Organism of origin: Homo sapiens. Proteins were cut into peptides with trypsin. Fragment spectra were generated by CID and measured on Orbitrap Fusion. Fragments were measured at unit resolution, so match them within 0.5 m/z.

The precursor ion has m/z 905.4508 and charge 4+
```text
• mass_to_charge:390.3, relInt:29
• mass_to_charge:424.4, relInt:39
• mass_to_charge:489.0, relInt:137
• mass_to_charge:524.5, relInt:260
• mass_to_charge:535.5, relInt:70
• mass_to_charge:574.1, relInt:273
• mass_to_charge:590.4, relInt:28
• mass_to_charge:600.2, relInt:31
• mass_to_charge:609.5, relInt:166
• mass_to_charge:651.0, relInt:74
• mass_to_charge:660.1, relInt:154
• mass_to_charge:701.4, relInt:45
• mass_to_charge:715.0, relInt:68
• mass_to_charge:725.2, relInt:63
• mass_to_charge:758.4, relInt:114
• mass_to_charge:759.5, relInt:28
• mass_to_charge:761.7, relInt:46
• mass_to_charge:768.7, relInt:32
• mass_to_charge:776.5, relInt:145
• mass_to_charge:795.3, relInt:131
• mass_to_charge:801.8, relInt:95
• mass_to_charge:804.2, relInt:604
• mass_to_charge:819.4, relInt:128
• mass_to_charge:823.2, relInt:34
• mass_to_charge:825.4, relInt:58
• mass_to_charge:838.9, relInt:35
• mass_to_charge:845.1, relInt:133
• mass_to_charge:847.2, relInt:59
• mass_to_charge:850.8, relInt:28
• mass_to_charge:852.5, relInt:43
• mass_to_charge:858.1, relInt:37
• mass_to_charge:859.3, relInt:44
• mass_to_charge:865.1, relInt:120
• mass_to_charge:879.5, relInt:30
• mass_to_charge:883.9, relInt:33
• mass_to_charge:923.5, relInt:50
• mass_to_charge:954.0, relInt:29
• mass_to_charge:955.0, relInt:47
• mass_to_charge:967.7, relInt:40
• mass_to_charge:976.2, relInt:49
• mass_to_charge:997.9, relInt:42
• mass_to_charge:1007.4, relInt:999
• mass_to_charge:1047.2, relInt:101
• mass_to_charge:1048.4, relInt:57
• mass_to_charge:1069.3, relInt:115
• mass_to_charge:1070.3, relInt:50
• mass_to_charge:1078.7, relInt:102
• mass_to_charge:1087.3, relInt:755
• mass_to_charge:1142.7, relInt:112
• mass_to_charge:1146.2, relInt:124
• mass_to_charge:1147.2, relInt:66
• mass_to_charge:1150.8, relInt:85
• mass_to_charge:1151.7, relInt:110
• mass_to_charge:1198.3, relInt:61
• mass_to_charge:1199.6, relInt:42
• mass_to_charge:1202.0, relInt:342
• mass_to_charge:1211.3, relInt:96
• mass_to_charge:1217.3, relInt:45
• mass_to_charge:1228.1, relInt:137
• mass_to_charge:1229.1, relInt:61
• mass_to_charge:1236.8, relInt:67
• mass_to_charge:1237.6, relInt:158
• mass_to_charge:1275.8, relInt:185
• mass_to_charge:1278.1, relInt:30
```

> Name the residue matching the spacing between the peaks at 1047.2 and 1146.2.
Here the gap is 99.0, a match for valine (V) with its residue mass of 99.1.

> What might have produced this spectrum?
(tmt)-EAC(cam)GEAEAVATQC(cam)PAPLIHSVEPLTGPVDGGTR
How sure: 99%
Runners-up: none found

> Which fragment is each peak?
758.4 (y8), 859.3 (y9), 1069.3 (y11), 1198.3 (y12), 1007.4 (y20++), 1087.3 (y21++), 1150.8 (y22++), 1237.6 (y24++), 847.2 (b6), 976.2 (b7), 1047.2 (b8), 1146.2 (b9), 1217.3 (b10), 1211.3 (b21++), 1275.8 (b22++), 1228.1 (y24-H2O++), 1202.0 (y23++ or b21-H2O++), 759.5 (y8 isotope), 1048.4 (b8 isotope), 1070.3 (y11 isotope), 1147.2 (b9 isotope)

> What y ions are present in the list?
y8, y9, y11, y12, y20, y21, y22 and y24.

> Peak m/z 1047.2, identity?
The peak at m/z 1047.2 is the ion b8, which here means the first 8 residues (EACGEAEA), charge 1+.

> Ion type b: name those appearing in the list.
b6, b7, b8, b9, b10, b21 and b22.

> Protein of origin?
Plexin-B1 (PLXNB1, O43157), residues 1055 to 1087.